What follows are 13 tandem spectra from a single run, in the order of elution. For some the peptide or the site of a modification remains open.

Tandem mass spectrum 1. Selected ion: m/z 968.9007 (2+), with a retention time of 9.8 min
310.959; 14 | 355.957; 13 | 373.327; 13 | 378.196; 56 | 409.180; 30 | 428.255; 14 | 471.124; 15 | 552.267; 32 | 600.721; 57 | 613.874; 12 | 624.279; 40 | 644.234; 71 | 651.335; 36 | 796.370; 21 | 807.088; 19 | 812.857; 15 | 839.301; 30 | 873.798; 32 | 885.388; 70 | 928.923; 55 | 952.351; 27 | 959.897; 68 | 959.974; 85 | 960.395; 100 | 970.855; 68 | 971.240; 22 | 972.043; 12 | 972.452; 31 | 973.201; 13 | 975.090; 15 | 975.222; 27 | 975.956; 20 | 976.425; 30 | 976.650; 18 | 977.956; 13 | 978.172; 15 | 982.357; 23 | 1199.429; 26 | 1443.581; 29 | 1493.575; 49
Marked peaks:
378.20: y4
552.27: y6
651.34: y7
409.18: b4
624.28: b6
1199.43: b11
959.90: prec-H2O^2+
960.40: prec-NH3^2+
Candidate sequences:
* PSSHSQY[Phospho]TSSGSVSSSGSK (0.20)
* PSSHSQYT[Phospho]SSGSVSSSGSK (0.20)
* PSSHSQYTS[Phospho]SGSVSSSGSK (0.15)
* PSSHSQYTSS[Phospho]GSVSSSGSK (0.05)
Too few site-determining ions to place the modification firmly.
Measured neutral mass: 1935.787 Da

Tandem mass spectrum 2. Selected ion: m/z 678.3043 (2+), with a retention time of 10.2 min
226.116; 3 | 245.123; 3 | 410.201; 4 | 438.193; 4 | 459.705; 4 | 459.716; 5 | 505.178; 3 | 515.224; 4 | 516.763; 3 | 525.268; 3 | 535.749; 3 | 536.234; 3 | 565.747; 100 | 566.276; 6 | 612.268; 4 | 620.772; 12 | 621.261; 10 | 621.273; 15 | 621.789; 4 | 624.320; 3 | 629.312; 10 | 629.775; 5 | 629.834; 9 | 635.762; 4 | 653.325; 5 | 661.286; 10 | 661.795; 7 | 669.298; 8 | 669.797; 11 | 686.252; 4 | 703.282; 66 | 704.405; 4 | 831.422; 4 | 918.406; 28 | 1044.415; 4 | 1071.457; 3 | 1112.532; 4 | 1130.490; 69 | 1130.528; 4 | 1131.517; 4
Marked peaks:
505.18: y3
703.28: y5
918.41: y7
459.71: y7^2+
1130.49: y9
565.75: y9^2+
629.78: y10^2+
226.12: b2
438.19: b4
653.33: b6
245.12: y2-NH3
686.25: y5-NH3
620.77: y10-H2O^2+
621.26: y10-NH3^2+
410.20: a4
629.31: prec-H3PO4^2+
669.30: prec-H2O^2+
669.80: prec-NH3^2+
525.27: int(PDSKP)
621.27: y10-H2O^2+ M+1
Candidate sequences:
* PQPDSKPTY[Phospho]SR (0.99)
Error: +1.6 ppm
Protein: Bromodomain adjacent to zinc finger domain protein 1A (BAZ1A, Q9NRL2)
Position in protein: 947-957
Measured neutral mass: 1354.594 Da

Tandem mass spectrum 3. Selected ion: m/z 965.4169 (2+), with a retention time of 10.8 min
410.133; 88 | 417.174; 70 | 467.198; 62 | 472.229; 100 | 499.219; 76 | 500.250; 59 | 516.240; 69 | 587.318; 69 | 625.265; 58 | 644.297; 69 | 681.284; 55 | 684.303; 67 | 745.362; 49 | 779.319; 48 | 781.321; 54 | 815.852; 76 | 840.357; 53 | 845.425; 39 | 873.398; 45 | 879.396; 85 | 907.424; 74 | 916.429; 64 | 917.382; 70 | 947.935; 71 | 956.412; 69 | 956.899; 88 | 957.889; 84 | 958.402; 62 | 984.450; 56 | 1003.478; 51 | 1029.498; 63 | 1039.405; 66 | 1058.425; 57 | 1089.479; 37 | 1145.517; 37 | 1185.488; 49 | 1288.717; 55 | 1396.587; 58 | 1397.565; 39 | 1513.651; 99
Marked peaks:
587.32: y5
1185.49: y10
1513.65: y13
417.17: b4
516.24: b5
644.30: b6
745.36: b7
873.40: b8
1039.41: y9-H2O
1396.59: y12-H2O
1397.57: y12-NH3
499.22: b5-NH3
984.45: b9-H2O
916.43: prec-H3PO4^2+
956.41: prec-H2O^2+
956.90: prec-NH3^2+
Candidate sequences:
* SSQNVQTQES[Phospho]SSPQSQK (0.25)
* SSQNVQTQESSS[Phospho]PQSQK (0.25)
* SSQNVQTQESS[Phospho]SPQSQK (0.05)
Too few site-determining ions to place the modification firmly.
Measured neutral mass: 1928.819 Da

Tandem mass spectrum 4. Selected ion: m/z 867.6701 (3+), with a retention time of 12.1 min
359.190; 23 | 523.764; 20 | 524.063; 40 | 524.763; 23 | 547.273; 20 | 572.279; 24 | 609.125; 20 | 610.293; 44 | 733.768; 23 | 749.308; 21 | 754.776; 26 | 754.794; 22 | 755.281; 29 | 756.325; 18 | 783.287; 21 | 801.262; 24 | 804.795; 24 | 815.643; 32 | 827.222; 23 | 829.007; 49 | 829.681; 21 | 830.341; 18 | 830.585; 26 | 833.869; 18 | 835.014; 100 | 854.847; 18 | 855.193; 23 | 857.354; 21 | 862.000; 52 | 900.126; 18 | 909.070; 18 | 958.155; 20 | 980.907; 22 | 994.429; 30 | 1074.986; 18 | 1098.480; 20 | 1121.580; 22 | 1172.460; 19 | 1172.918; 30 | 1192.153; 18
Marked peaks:
804.80: y11^2+
Candidate sequences:
* EEANGDVFET[Phospho]FM[Oxidation]FPC[Carbamidomethyl]QHC[Carbamidomethyl]ER selected as M+2 (0.40)
Measured neutral mass: 2599.988 Da (M+2 peak)

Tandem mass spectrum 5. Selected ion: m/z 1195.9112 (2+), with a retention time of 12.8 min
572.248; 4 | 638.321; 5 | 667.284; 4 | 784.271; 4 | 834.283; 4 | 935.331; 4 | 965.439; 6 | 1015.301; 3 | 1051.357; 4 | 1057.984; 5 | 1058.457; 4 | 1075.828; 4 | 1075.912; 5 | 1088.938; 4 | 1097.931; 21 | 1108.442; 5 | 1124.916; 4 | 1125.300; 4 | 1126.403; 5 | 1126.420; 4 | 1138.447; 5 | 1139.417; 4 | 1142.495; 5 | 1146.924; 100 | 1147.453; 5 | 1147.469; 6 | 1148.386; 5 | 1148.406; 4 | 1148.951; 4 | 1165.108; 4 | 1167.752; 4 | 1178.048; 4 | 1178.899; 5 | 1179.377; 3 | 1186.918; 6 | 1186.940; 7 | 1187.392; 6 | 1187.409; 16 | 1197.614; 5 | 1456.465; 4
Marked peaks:
667.28: y5
834.28: y6
935.33: y7
1456.47: b12
1146.92: prec-H3PO4^2+
1186.92: prec-H2O^2+
1187.39: prec-NH3^2+
Candidate sequences:
* GQS[Phospho]QTS[Phospho]PDHRSDTS[Phospho]S[Phospho]PEVR (0.15)
* GQSQTS[Phospho]PDHRS[Phospho]DTS[Phospho]S[Phospho]PEVR (0.10)
* GQSQT[Phospho]S[Phospho]PDHRSDTS[Phospho]S[Phospho]PEVR (0.05)
Too few site-determining ions to place the modification firmly.
Measured neutral mass: 2389.808 Da

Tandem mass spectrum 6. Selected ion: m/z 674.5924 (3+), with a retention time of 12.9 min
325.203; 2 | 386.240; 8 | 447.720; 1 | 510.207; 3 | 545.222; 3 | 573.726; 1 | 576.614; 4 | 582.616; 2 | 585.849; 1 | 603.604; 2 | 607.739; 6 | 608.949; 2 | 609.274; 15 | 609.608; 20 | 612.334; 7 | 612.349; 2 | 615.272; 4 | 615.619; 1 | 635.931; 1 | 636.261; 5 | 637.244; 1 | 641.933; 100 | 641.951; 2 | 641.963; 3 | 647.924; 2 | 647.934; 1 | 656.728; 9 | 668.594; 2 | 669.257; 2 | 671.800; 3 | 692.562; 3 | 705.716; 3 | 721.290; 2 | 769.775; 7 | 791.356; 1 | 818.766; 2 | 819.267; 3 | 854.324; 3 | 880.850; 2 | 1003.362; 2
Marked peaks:
386.24: y4
612.33: y6
1003.36: y9
510.21: b8^2+
705.72: b11^2+
818.77: b13^2+
656.73: b11-H3PO4^2+
769.78: b13-H3PO4^2+
641.93: prec-H3PO4^3+
819.27: b13^2+ M+1
Candidate sequences:
* RVS[Phospho]S[Phospho]SRSVS[Phospho]GS[Phospho]PEPAAK (0.20)
* RVS[Phospho]SS[Phospho]RSVS[Phospho]GS[Phospho]PEPAAK (0.10)
* RVSSS[Phospho]RS[Phospho]VS[Phospho]GS[Phospho]PEPAAK (0.05)
* RVS[Phospho]SSRS[Phospho]VS[Phospho]GS[Phospho]PEPAAK (0.05)
Too few site-determining ions to place the modification firmly.
Measured neutral mass: 2020.755 Da

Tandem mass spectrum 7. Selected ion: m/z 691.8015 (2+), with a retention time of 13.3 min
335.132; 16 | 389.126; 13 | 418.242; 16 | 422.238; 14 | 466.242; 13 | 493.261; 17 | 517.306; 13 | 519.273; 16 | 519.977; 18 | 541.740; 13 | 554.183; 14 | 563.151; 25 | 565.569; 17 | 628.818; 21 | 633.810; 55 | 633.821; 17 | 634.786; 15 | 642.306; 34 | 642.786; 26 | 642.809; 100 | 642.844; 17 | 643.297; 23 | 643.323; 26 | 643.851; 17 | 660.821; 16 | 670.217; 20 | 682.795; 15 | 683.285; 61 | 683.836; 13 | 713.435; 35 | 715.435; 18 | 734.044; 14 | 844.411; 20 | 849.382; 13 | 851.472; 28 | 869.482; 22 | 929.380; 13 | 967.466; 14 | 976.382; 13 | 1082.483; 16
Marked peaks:
418.24: y3
517.31: y4
713.44: y6
967.47: y8
1082.48: y9
541.74: y9^2+
869.48: y8-H3PO4
642.81: prec-H3PO4^2+
682.80: prec-H2O^2+
683.29: prec-NH3^2+
Candidate sequences:
* DNADSS[Phospho]PVVDKR (0.50)
* DNADS[Phospho]SPVVDKR (0.05)
Too few site-determining ions to place the modification firmly.
Measured neutral mass: 1381.588 Da

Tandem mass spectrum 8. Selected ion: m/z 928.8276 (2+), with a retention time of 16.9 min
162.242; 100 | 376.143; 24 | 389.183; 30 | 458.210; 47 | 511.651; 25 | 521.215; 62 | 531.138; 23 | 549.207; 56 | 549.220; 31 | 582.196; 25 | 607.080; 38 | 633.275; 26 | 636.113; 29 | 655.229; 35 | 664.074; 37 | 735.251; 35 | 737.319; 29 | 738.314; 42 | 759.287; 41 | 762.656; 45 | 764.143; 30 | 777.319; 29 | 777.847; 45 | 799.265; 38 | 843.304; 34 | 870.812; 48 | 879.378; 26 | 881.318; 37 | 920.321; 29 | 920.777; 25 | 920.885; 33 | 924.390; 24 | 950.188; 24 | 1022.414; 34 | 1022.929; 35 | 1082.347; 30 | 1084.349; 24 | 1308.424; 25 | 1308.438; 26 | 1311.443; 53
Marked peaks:
1082.35: y7
1308.44: y9
389.18: b3
549.21: b4
521.22: a4
920.32: prec-NH3^2+
Candidate sequences:
* PYQC[Carbamidomethyl]PEC[Carbamidomethyl]EY[Phospho]C[Carbamidomethyl]TNR (0.50)
* PYQC[Carbamidomethyl]PEC[Carbamidomethyl]EYC[Carbamidomethyl]T[Phospho]NR (0.05)
Too few site-determining ions to place the modification firmly.
Measured neutral mass: 1855.641 Da

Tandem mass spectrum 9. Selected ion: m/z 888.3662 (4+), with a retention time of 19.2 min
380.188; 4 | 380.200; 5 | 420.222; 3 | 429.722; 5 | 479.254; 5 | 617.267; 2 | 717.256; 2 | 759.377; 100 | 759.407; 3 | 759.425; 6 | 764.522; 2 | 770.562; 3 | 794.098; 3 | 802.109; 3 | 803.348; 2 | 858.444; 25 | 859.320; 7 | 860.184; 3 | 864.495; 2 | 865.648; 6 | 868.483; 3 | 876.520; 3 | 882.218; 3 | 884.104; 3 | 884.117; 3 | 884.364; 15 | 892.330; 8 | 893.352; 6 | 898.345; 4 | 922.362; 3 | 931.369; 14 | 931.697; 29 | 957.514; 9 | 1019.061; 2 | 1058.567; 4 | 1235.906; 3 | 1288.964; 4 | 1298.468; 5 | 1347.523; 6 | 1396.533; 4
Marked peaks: none made
Candidate sequences: unknown
Measured neutral mass: 3549.436 Da

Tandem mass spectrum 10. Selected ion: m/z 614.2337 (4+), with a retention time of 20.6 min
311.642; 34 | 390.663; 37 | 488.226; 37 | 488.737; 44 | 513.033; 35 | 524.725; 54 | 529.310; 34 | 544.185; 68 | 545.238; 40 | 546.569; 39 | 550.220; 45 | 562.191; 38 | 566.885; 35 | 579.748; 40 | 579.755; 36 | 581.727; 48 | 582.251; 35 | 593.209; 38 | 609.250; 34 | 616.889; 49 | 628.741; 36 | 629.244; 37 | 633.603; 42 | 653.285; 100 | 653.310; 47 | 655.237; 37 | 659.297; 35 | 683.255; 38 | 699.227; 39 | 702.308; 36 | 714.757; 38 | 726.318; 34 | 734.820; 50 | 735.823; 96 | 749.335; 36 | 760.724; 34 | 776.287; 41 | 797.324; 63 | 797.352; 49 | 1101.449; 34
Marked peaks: none made
Candidate sequences: no confident match
Measured neutral mass: 2452.906 Da

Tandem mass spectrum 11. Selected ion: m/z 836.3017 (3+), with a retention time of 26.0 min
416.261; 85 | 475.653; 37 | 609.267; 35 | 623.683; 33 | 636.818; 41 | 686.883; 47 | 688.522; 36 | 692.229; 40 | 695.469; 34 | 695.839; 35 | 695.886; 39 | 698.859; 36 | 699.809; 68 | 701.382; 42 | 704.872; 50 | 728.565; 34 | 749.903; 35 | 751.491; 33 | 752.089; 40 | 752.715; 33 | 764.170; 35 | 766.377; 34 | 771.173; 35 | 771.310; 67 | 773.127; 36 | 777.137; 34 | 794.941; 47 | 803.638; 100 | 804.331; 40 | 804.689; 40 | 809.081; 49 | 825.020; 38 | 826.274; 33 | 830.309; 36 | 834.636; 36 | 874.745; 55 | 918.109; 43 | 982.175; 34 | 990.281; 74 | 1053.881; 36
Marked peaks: none made
Candidate sequences: no reliable match
Measured neutral mass: 2505.883 Da

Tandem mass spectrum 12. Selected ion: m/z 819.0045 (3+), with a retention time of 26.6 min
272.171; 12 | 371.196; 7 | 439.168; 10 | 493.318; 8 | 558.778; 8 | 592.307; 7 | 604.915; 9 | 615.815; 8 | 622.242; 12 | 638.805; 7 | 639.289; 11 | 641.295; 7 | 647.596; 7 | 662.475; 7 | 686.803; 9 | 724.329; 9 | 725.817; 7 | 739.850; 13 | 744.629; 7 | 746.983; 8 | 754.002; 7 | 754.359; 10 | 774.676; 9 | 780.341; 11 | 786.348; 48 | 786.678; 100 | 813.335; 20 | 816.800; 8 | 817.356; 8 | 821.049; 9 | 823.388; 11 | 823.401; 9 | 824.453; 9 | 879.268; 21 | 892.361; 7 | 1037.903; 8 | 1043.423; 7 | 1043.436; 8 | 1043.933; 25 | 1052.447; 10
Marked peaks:
272.17: y2
439.17: y3
879.27: y7
816.80: y13^2+
724.33: b7
823.39: b8
622.24: y11-H3PO4^2+
817.36: y14-H3PO4^2+
892.36: b16-NH3^2+
1043.44: b19-H3PO4^2+
786.35: prec-H3PO4^3+
813.34: prec-NH3^3+
786.68: prec-H3PO4^3+ M+1
Candidate sequences:
* TDHGAEIVYKS[Phospho]PVVS[Phospho]GDTS[Phospho]PR (0.35)
* TDHGAEIVYKS[Phospho]PVVSGDT[Phospho]S[Phospho]PR (0.10)
Too few site-determining ions to place the modification firmly.
Measured neutral mass: 2453.992 Da

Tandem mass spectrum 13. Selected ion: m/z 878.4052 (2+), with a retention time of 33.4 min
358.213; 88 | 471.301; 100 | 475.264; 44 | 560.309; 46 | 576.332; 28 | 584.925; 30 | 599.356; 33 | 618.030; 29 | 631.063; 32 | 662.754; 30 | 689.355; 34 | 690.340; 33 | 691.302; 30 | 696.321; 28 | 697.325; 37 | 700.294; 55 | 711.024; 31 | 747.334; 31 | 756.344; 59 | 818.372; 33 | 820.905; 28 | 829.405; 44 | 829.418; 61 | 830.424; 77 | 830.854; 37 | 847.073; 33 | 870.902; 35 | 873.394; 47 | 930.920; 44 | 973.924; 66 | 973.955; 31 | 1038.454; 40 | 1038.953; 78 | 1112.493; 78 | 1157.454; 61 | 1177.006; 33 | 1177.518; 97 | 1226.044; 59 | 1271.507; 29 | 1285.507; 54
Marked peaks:
690.34: y6
1157.45: y10
1285.51: y11
756.34: y13^2+
358.21: b3
471.30: b4
599.36: b5
747.33: y13-H2O^2+
829.42: prec-H3PO4^2+
Candidate sequences:
* MILIQDGS[Phospho]QNTNVDK (0.70)
Measured neutral mass: 1754.796 Da

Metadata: Material from Homo sapiens was analysed. Sample details: strain: HEK293T; material: cell lysate; extract: TiO2 phosphopeptide enrichment. Proteins were subjected to digestion with trypsin.